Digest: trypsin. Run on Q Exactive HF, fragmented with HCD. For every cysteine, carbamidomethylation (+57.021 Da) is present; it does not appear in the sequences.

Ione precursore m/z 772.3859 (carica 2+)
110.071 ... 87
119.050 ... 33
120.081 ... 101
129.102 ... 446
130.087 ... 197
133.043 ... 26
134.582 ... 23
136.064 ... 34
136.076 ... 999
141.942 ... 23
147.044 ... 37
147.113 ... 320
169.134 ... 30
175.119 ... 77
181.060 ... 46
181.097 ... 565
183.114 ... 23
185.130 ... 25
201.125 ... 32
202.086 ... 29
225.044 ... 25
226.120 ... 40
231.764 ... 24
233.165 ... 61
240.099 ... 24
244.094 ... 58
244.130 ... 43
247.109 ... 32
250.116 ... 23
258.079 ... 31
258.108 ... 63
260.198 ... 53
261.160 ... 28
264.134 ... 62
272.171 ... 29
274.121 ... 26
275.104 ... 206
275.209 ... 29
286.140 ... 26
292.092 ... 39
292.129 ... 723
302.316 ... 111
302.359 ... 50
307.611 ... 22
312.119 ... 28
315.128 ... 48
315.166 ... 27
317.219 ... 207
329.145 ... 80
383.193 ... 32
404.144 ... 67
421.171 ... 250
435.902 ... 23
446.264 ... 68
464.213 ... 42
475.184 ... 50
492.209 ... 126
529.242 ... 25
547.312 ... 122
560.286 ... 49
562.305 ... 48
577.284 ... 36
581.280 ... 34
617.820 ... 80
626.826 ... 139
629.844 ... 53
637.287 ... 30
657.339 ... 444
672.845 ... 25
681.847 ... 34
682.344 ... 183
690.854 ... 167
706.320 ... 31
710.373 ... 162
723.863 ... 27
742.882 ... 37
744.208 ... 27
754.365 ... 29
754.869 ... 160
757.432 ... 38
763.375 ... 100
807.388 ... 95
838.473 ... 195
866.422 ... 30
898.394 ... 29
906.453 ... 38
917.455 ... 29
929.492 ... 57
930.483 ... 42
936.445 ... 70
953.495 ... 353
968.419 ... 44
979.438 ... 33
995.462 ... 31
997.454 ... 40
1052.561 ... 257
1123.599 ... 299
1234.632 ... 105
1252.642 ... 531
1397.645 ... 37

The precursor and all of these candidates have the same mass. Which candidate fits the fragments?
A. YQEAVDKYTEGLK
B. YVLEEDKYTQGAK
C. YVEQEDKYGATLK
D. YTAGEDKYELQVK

Best fit: A

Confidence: 0.99
Annotation:
y1 +K: 147.113
y2 +L: 260.198
y3 +G: 317.219
y4 +E: 446.264
y5 +T: 547.312
y6 +Y: 710.373
y7 +K: 838.473
y8 +D: 953.495
y9 +V: 1052.561
y10 +A: 1123.599
y10(2+): 562.305
y11 +E: 1252.642
y11(2+): 626.826
y12(2+) +Q: 690.854
b2 +YQ: 292.129
b3 +E: 421.171
b4 +A: 492.209
b8: 997.454
b12: 1397.645
y1-H2O: 129.102
y1-NH3: 130.087
y11-H2O: 1234.632
y11-H2O(2+): 617.820
y12-H2O(2+): 681.847
y12-NH3(2+): 682.344
b2-H2O: 274.121
b2-NH3: 275.104
b3-NH3: 404.144
b4-NH3: 475.184
a2: 264.134
a4: 464.213
parent-H2O(2+): 763.375
QE-H2O internal: 240.099
DK internal: 244.130
QE internal: 258.108
AVD internal: 286.140
QEA internal: 329.145
imm(Y): 136.076